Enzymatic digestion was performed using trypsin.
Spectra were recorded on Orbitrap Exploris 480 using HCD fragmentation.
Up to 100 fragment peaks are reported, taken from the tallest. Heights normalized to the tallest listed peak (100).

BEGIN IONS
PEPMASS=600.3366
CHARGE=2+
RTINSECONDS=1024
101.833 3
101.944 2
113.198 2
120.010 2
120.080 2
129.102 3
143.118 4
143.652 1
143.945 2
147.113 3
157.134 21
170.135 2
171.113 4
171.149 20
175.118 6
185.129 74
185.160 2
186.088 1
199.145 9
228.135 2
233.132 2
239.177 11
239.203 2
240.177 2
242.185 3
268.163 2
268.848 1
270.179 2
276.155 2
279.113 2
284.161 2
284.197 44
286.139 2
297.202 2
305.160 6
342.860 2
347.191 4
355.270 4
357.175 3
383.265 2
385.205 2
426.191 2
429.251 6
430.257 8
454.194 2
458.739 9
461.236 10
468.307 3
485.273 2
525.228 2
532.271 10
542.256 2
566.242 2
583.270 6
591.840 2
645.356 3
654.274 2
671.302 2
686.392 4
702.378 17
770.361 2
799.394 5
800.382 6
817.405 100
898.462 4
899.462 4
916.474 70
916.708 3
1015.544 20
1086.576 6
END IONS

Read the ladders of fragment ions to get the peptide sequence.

Precursor: m/z 600.3366; charge: 2+; neutral mass: 1198.659 Da.

y series read C-terminus first; origin at water plus a proton (19.018):
y1 147.113: +128.095 = K
y2 276.155: +129.042 = E
y3 347.191: +71.036 = A
y4 461.236: +114.045 = N
y5 532.271: +71.035 = A
y6 645.356: +113.085 = L/I
y7 702.378: +57.022 = G
y8 817.405: +115.027 = maybe D
y9 916.474: +99.069 = V
y10 1015.544: +99.070 = V
y11 1086.576: +71.032 = A
The last y ion falls 113.09 short of MH+, which corresponds to L/I

We read the b series from the N-terminus, starting from a proton (1.007):
b2 185.129: +184.122 = a gap, perhaps A + L/I
b3 284.197: +99.068 = V
b4 383.265: +99.068 = V

Combined: LAVV<115.027>GLANAEK. These steps give only the mass of each gap. Any L could be I.

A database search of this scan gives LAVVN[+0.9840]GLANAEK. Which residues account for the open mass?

N[+0.9840] accounts for the 115.027 gap (calc. 115.027).
Calculated mass 1198.656 Da; observed 1198.659 Da.

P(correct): 0.99
Marked peaks: 147.113 y1, 276.155 y2, 347.191 y3, 461.236 y4, 532.271 y5, 645.356 y6, 702.378 y7, 817.405 y8, 916.474 y9, 458.739 y9^2+, 1015.544 y10, 1086.576 y11, 185.129 b2, 284.197 b3, 383.265 b4, 129.102 y1-H2O, 799.394 y8-H2O, 800.382 y8-NH3, 898.462 y9-H2O, 157.134 a2, 355.270 a4, 143.118 int. AV-CO, 171.113 int. AV, 171.149 int. VV-CO, 186.088 int. AN, 199.145 int. VV, 270.179 int. AVV, 286.139 int. N[+0.9840]GL, 357.175 int. N[+0.9840]GLA, 385.205 int. AVVN[+0.9840], 899.462 y9-H2O isotope